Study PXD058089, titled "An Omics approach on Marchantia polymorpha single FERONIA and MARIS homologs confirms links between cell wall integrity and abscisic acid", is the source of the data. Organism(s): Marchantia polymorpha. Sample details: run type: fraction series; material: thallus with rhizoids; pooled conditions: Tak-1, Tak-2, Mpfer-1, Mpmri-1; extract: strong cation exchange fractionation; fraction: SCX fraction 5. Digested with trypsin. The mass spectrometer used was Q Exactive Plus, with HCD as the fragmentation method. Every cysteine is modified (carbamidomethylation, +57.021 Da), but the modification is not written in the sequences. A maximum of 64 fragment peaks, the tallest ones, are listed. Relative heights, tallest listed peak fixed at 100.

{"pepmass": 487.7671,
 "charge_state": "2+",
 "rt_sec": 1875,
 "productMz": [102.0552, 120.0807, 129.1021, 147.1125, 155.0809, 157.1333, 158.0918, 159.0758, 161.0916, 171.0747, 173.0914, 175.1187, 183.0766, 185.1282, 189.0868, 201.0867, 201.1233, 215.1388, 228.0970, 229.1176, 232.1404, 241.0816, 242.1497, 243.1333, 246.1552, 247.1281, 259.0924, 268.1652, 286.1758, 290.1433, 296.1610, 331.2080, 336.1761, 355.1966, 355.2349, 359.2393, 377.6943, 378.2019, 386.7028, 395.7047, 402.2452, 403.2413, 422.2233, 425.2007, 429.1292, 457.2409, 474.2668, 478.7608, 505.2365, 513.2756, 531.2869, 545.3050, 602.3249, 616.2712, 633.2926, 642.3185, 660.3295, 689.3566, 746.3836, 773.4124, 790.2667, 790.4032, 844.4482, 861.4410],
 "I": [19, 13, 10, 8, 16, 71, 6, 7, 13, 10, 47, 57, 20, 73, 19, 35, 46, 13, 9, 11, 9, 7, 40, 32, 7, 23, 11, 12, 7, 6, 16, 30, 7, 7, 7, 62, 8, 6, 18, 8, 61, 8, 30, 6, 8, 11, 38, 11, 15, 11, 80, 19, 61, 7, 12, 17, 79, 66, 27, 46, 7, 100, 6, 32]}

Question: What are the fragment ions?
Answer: 175.1187 y1, 246.1552 y2, 359.2393 y3, 474.2668 y4, 545.3050 y5, 602.3249 y6, 689.3566 y7, 790.4032 y8, 395.7047 y8^2, 861.4410 y9, 185.1282 b2, 286.1758 b3, 158.0918 y1-NH3, 457.2409 y4-NH3, 336.1761 y7-H2O^2, 386.7028 y8-H2O^2, 422.2233 y9-H2O^2, 268.1652 b3-H2O, 355.1966 b4-H2O, 157.1333 a2, 478.7608 precursor-H2O^2, 155.0809 int. AT-H2O, 161.0916 int. TS-CO, 171.0747 int. TS-H2O, 173.0914 int. AT, 189.0868 int. TS, 201.1233 int. N(deam)L-CO, 229.1176 int. N(deam)L

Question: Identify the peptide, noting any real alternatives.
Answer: LATSGAN(deam)LAR (firm)